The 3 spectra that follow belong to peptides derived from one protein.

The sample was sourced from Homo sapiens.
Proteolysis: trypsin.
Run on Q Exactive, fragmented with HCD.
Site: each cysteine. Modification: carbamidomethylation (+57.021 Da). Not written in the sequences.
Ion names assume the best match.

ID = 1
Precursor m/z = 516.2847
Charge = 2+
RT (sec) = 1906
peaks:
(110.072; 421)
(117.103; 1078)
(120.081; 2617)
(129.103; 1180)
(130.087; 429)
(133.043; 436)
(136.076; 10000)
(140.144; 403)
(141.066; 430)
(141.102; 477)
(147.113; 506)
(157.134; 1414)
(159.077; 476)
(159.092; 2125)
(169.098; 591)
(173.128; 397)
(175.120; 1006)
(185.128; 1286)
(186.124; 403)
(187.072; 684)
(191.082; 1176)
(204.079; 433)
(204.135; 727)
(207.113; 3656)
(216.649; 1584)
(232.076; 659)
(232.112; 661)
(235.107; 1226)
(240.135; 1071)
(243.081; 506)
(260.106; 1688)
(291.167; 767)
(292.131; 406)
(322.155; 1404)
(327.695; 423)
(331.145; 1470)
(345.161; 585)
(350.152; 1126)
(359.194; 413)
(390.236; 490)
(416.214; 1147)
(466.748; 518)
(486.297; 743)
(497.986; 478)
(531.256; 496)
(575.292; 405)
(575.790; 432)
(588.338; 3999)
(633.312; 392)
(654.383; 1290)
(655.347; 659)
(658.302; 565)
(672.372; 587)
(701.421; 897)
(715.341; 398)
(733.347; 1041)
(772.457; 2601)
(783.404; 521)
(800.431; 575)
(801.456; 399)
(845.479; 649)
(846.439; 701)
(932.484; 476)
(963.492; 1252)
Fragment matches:
ion	m/z
y1	147.113
y2	204.135
y3	291.167
y4	390.236
y6	588.338
y7	701.421
y8	772.457
y9	932.484
y9²⁺	466.748
b2	260.106
b3	331.145
y1-H2O	129.103
y1-NH3	130.087
y2-H2O	186.124
a2	232.112
int(CAL)	345.161
Imm-C(cam)	133.043
Hits:
#1 VCALPTVSGK (very strong, 99%)

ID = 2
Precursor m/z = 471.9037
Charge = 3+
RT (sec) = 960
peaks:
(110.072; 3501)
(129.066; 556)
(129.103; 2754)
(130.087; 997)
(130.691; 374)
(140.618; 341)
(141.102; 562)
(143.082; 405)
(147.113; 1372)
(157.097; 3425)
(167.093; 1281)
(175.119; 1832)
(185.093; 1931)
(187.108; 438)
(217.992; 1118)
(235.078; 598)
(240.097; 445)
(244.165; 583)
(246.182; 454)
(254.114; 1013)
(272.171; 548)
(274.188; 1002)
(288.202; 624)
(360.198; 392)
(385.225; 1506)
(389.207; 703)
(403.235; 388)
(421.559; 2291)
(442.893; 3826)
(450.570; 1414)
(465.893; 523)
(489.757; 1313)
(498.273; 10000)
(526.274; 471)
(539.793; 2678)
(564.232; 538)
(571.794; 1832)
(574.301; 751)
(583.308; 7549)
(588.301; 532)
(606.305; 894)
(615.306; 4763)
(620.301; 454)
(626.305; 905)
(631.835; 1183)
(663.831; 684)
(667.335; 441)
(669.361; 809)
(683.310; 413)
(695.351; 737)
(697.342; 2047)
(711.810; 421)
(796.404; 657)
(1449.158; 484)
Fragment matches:
ion	m/z
y1	175.119
y2	272.171
y6²⁺	385.225
y8²⁺	498.273
y9²⁺	571.794
y10²⁺	615.306
y11²⁺	663.831
y11³⁺	442.893
b2	185.093
b11²⁺	620.301
y8-NH3²⁺	489.757
y9-CH4SO²⁺	539.793
y10-CH4SO²⁺	583.308
y10-H2O²⁺	606.305
y11-CH4SO²⁺	631.835
b3-H2O	254.114
a2	157.097
precursor-CH4SO³⁺	450.570
precursor-H2O³⁺	465.893
Hits:
#1 SPSM(ox)PENLNRPR (very strong, 99%)

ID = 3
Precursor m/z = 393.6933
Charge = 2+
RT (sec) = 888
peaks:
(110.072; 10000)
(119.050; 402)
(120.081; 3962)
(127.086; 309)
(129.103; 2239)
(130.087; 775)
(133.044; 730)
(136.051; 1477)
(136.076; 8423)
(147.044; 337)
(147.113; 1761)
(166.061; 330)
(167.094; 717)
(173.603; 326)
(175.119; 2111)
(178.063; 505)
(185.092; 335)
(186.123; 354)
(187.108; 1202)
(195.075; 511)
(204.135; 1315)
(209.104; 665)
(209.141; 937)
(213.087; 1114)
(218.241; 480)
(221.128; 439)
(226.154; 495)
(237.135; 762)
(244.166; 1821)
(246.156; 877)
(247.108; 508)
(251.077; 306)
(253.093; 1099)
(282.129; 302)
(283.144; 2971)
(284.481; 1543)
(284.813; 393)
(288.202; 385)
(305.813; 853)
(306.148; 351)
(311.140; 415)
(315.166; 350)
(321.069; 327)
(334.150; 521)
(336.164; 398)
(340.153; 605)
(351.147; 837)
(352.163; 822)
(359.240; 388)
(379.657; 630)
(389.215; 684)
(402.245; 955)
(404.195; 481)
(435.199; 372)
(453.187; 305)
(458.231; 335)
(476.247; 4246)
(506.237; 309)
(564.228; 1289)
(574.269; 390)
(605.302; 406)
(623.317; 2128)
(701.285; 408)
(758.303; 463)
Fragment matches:
ion	m/z
y1	147.113
y2	204.135
y4	389.215
y5	476.247
y6	623.317
b2	311.140
y1-H2O	129.103
y1-NH3	130.087
y2-H2O	186.123
y2-NH3	187.108
y3-NH3	315.166
y6-H2O	605.302
a2	283.144
Imm-F	120.081
Imm-Y	136.076
Hits:
#1 YFSGQGK (very strong, 98%)

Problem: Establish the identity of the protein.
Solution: M-phase inducer phosphatase 3 (CDC25C, P30307).

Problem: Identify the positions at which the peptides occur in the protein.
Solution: SPSMPENLNRPR (214-225), YFSGQGK (245-251), VCALPTVSGK (289-298).

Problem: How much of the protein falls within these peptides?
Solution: A total of 29 of 473 residues (6%).